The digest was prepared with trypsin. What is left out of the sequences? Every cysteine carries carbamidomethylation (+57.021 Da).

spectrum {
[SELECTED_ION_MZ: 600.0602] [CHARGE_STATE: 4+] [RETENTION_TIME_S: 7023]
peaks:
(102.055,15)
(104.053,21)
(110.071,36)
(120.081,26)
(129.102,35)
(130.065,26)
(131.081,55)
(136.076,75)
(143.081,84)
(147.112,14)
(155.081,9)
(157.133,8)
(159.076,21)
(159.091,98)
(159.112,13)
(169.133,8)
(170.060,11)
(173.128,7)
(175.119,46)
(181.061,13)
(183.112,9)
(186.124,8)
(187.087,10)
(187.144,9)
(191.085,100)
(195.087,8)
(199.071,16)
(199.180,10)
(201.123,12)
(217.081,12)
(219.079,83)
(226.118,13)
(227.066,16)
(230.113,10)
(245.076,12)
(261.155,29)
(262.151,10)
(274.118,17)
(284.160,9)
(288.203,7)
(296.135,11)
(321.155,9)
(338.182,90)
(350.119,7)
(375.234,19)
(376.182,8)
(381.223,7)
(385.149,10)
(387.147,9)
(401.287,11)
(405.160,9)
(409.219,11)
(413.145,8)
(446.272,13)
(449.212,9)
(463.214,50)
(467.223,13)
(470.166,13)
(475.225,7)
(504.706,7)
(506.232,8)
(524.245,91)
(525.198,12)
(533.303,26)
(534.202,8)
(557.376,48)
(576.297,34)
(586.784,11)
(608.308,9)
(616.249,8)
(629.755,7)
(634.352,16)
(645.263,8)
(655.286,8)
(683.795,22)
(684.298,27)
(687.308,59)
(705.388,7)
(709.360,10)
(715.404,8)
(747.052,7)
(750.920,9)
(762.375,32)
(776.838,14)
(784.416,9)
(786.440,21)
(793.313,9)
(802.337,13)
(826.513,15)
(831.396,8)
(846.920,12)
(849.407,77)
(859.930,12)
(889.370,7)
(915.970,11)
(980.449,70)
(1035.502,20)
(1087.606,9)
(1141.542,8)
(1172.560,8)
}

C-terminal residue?
That is arginine (R).

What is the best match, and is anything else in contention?
SALTGHLMLSTLHTNDATSAISR [confident]

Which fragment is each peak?
immonium M 104.053
immonium H 110.071
a2 131.081
b2 159.076
y1 175.119
y2 262.151
y3 375.234
y4 446.272
y5 533.303
y11²⁺ 586.784
y6 634.352
y7 705.388
y20³⁺ 709.360
y21³⁺ 747.052
b16²⁺ 846.920
y17²⁺ 915.970
y10 1035.502
y11 1172.560